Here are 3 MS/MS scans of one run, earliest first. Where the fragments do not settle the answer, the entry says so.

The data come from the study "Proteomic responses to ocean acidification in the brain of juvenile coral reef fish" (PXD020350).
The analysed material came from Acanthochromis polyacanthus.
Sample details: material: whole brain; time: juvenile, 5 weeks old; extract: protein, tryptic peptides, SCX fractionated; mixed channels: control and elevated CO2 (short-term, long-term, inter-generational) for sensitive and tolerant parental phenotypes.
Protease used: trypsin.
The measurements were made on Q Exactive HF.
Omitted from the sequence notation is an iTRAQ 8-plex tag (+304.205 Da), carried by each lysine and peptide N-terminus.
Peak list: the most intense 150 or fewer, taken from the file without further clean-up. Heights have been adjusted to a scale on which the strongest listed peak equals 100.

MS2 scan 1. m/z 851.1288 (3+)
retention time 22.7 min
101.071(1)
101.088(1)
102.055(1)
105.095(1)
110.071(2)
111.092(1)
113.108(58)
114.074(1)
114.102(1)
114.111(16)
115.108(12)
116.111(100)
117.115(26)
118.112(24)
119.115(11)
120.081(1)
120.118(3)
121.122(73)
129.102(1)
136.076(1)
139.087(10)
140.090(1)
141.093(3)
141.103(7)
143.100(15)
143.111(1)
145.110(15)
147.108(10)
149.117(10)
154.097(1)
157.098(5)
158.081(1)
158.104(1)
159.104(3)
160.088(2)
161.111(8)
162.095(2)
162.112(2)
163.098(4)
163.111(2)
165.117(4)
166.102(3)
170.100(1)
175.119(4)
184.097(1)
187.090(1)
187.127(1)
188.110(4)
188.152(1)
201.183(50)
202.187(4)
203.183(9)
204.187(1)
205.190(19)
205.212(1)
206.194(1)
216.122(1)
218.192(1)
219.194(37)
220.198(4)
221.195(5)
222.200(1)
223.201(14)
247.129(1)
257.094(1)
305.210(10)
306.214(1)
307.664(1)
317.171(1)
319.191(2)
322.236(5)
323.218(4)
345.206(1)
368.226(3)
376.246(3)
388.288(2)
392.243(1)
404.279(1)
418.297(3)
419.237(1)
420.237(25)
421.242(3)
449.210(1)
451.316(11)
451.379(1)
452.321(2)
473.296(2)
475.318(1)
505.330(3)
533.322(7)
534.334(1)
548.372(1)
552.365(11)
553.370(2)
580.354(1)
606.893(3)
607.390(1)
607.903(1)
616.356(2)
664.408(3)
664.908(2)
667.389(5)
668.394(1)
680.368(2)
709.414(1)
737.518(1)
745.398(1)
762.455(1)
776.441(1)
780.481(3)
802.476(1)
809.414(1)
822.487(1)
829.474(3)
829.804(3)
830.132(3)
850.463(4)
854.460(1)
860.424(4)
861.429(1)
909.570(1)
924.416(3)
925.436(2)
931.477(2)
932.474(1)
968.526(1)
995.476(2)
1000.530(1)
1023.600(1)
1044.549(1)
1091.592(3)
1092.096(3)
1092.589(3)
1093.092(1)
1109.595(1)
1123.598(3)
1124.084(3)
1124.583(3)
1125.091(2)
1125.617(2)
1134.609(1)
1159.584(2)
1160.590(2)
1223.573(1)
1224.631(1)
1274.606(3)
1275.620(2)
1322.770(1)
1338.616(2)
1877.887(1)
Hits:
- DIM[+15.9949]EDAIDDKLDTK picked at isotope +1	secure, 99%
Formula: C88[13C]21H184N25[15N]3O38S | Explained intensity: 53% | Cleavages seen: 12 of 13 | Precursor neutral mass: 2550.365 Da (M+1 peak)
Ion assignments: reporter ion (116.111) | reporter ion (121.122) | reporter ion (113.108) | reporter ion (117.115) | b1 (420.237) | reporter ion (118.112) | reporter ion (114.111) | reporter ion (115.108) | y2 (552.365) | y1 (451.316) | reporter ion (119.115) | b2 (533.322) | y3 (667.389) | a2 (505.330) | b5 (924.416) | reporter ion (120.118) | y5^2+ (606.893) | b1 isotope (421.242) | y6^2+ (664.408) | y4 (780.481) | b9-CH4SO (1274.606) | b6 (995.476) | y1 isotope (452.321) | b8-CH4SO (1159.584) | y2 isotope (553.370) | y6^2+ isotope (664.908) | b9 (1338.616) | b8-CH4SO isotope (1160.590) | b9-CH4SO isotope (1275.620) | b3 (680.368) | y5^2+ isotope (607.390) | b4 (809.414) | b8 (1223.573) | y3 isotope (668.394) | b4-CH4SO (745.398) | Imm-E (102.055) | b7-CH4SO (1044.549) | y12-H2O^2+ (1000.530) | reporter ion (114.102) | y4-H2O (762.455) | a1 (392.243)

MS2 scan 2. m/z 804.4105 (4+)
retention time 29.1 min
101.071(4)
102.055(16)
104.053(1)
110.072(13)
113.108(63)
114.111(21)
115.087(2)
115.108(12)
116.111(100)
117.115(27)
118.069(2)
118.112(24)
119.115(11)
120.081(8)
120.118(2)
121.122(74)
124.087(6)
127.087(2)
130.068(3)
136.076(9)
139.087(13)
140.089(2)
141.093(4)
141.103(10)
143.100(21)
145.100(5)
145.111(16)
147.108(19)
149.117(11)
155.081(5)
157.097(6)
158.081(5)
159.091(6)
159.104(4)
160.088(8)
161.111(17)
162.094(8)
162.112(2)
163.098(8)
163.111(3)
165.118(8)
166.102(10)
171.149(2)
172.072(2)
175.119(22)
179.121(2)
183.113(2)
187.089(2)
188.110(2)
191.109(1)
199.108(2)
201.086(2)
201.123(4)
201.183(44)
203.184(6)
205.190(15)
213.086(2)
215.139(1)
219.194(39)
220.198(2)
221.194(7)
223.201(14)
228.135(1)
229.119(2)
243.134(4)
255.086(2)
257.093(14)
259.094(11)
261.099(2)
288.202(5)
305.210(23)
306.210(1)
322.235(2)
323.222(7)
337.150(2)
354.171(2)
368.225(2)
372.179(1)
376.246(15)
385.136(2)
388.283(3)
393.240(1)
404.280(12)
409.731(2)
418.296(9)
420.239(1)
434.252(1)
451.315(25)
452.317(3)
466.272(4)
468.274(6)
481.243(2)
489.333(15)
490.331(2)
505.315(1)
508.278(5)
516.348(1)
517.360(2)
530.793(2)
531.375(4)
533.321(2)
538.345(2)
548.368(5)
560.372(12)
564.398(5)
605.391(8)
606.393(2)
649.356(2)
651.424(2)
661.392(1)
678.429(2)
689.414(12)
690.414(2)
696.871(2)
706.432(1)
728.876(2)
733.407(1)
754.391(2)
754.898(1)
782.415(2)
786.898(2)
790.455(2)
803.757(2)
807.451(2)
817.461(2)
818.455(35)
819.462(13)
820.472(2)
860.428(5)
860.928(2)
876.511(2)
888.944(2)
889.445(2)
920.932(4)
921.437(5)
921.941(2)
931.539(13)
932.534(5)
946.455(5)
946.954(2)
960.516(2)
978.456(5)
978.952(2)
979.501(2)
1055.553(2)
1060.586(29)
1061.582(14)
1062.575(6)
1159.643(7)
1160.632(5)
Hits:
- AIAEEIEVVDGPDDNGEM[+15.9949]FTRPGK picked at isotope +1	secure, 98%
Formula: C124[13C]14H221N35[15N]2O48S | Explained intensity: 52% | Cleavages seen: 14 of 23 | Precursor neutral mass: 3213.613 Da (M+1 peak)
Ion assignments: reporter ion (116.111) | reporter ion (121.122) | reporter ion (113.108) | b5 (818.455) | b7 (1060.586) | reporter ion (117.115) | y1 (451.315) | reporter ion (118.112) | cleaved tag (305.210) | reporter ion (114.111) | Imm-E (102.055) | b1 (376.246) | b2 (489.333) | b7 isotope (1061.582) | b5 isotope (819.462) | b6 (931.539) | reporter ion (115.108) | b4 (689.414) | b3 (560.372) | reporter ion (119.115) | y3 (605.391) | b8 (1159.643) | b6 isotope (932.534) | y15-CH4SO^2+ (946.455) | y14^2+ isotope (921.437) | y15^2+ (978.456) | y14^2+ (920.932) | y1 isotope (452.317) | y10^2+ (728.876) | y14-CH4SO^2+ isotope (889.445) | y15-CH4SO^2+ isotope (946.954) | y3 isotope (606.393) | y14-CH4SO^2+ (888.944) | y15^2+ isotope (978.952) | reporter ion (120.118) | a5 (790.455) | y14^2+ 2nd isotope (921.941) | b5 2nd isotope (820.472) | b4 isotope (690.414) | internal DGPD (385.136) | y2-H2O (490.331) | internal EEI (372.179) | y6^2+ (505.315) | cleaved tag isotope (306.210) | Imm-M (104.053)

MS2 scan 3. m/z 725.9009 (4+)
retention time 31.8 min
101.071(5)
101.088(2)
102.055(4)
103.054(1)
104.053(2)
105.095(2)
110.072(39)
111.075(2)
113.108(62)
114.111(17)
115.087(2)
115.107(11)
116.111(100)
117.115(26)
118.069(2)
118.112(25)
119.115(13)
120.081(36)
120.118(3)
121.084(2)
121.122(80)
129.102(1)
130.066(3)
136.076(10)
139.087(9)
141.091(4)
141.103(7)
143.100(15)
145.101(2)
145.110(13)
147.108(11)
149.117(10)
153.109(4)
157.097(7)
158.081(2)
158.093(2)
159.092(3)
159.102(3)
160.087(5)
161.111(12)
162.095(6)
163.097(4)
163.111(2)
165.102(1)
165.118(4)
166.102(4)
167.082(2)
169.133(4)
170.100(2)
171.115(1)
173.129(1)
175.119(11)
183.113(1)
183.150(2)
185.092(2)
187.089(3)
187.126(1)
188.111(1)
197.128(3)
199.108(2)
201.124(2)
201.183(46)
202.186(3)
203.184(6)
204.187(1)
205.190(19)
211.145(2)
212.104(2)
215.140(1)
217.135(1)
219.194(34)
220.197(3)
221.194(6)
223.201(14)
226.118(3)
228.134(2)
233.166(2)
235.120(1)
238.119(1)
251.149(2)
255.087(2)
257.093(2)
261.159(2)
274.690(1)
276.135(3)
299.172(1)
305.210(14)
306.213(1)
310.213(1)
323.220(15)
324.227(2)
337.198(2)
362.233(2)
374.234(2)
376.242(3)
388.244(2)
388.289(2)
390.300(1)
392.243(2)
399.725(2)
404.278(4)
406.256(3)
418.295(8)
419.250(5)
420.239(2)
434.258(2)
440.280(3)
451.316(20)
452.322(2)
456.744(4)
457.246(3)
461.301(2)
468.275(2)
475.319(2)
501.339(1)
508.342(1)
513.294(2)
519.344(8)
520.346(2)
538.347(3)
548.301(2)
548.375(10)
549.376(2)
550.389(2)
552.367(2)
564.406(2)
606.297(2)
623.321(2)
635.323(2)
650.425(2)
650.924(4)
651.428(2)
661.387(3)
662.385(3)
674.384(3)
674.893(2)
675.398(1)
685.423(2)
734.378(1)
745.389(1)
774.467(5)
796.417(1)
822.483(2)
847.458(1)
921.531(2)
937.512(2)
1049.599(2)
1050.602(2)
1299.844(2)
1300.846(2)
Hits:
- TIPSAFQFLENPTVLDHHPK picked at isotope +1	uncertain, 60%
- TIPSAFQFLEN[+0.9840]PTVLDHHPK	uncertain, 40%
The extra dalton could be deamidation or an isotope peak.
Precursor neutral mass: 2899.574 Da (M+1 peak)
Ion assignments for the first candidate: reporter ion (116.111) | reporter ion (121.122) | reporter ion (113.108) | Imm-H (110.072) | reporter ion (117.115) | reporter ion (118.112) | y1 (451.316) | reporter ion (114.111) | cleaved tag (305.210) | reporter ion (119.115) | reporter ion (115.107) | y2 (548.375) | b2 (519.344) | b5 (774.467) | Imm-Q (101.071) | Imm-E (102.055) | b1 (406.256) | y9^2+ (674.384) | reporter ion (120.118) | y2 isotope (549.376) | y3 (685.423) | y6 (1050.602) | b6 (921.531) | b7 (1049.599) | y4 (822.483) | y5 (937.512) | Imm-H isotope (111.075) | y1 isotope (452.322) | b2 isotope (520.346) | b2-H2O (501.339) | y2^2+ (274.690) | cleaved tag isotope (306.213)